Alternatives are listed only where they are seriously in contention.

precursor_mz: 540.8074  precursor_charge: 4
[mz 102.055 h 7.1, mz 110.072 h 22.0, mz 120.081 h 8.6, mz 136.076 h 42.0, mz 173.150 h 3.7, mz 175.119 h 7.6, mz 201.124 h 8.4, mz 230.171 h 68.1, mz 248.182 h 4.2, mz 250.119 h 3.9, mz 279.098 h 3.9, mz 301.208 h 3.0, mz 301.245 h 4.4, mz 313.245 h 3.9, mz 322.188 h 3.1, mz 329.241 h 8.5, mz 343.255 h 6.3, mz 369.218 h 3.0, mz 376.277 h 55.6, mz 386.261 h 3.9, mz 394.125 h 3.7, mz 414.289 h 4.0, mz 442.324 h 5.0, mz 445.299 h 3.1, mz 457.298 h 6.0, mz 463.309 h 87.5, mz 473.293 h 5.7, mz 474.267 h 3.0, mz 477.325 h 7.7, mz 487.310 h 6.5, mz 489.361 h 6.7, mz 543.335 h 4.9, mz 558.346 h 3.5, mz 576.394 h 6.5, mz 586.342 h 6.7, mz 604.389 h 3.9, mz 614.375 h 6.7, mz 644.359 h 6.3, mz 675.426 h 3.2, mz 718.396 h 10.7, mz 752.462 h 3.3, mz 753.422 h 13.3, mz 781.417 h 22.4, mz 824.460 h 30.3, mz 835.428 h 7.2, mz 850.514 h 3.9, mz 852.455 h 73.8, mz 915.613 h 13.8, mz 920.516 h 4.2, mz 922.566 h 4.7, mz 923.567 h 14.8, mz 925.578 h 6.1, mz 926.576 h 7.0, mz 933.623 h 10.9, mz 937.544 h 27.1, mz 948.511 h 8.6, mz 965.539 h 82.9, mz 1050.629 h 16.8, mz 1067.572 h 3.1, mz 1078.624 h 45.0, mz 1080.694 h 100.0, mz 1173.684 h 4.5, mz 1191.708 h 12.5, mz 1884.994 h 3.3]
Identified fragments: y1+ = 376.277 | y2+ = 463.309 | y3+ = 576.394 | b4+ = 644.359 | b5+ = 781.417 | b6+ = 852.455 | b7+ = 965.539 | b8+ = 1078.624 | b9+ = 1191.708 | y2-H2O+ = 445.299 | b6-NH3+ = 835.428 | b7-NH3+ = 948.511 | b7-H2O++ = 474.267 | a5+ = 753.422 | a6+ = 824.460 | a7+ = 937.544 | a8+ = 1050.629 | internal-LS = 201.124 | internal-YD = 279.098 | internal-HAL = 322.188 | internal-YDD = 394.125 | immonium H = 110.072 | immonium Y = 136.076 | tag ion = 230.171
Proposed peptide: DNGK(+229.16)HALIIYDDLSK(+229.16), secure, 99%
Calculated mass: 2159.1992 Da | Error: +0.6 ppm | Share of listed intensity explained: 66% | Bonds covered: 9 of 14 | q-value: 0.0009 | Protein: ATP synthase F(1) complex subunit alpha, mitochondrial (ATP5F1A, P25705) | Species: Homo sapiens | Measured neutral mass: 2159.200 Da | Residues the ladder does not order: D1-K4, Y10-D12

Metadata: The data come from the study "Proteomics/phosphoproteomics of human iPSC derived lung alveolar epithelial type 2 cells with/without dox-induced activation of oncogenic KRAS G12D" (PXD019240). The material is from Homo sapiens. Recorded for this sample: strain: iPSC line with NKX2-1 GFP and SFTPC tdTomato reporters; material: iPSC-derived alveolar epithelial type 2 cells; genotype: doxycycline-inducible KRAS G12D in AAVS1; extract: whole proteome; tmt mix: doxycycline vs vehicle. Protease for the digest: trypsin. Instrument: Q Exactive HF-X. Note that fragments of known charge are reported as if singly charged.